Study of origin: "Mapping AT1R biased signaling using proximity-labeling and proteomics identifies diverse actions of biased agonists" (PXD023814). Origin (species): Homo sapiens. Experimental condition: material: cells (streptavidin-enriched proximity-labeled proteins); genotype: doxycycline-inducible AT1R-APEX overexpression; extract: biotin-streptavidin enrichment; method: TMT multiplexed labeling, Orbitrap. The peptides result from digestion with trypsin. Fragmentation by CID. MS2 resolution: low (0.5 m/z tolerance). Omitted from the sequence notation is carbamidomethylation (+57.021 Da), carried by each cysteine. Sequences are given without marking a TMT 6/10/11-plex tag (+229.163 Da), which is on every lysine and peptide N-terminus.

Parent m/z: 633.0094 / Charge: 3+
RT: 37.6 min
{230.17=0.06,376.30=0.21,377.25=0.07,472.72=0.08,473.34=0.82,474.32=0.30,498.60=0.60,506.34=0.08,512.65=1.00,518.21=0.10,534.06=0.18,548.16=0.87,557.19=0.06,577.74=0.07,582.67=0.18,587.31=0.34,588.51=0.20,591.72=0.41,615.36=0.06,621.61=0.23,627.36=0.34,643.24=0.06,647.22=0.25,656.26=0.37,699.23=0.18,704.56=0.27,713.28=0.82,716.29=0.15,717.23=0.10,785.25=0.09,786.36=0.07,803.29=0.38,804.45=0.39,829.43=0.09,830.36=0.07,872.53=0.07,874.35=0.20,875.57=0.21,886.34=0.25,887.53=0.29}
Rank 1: VWAGWGHASENPK, near certain
Chemical formula: C82[13C]8H131N21[15N]2O22 | Mass error: +0.8 ppm | Explained intensity: 65% | Bond coverage: 9 of 12 | Precursor neutral mass: 1896.006 Da | Specificity: one end was not made by the enzyme | Order taken from the database: V1-G4
Interpreted peaks: {"b7 2+": 512.65, "b8 2+": 548.16, "b11 2+": 713.28, "y2": 473.34, "b9 2+": 591.72, "y5": 803.29, "y10 2+ or b10 2+": 656.26, "y3": 587.31, "y2 M+1": 474.32, "b6": 886.34, "y1": 376.30, "y6": 874.35, "y4-NH3": 699.23, "b9-H2O 2+ or b9-NH3 2+": 582.67, "y4": 716.29, "y12 2+ or y5-H2O": 785.25, "b5": 829.43, "y7 2+": 506.34, "y1 M+1": 377.25, "a4": 615.36, "b4": 643.24}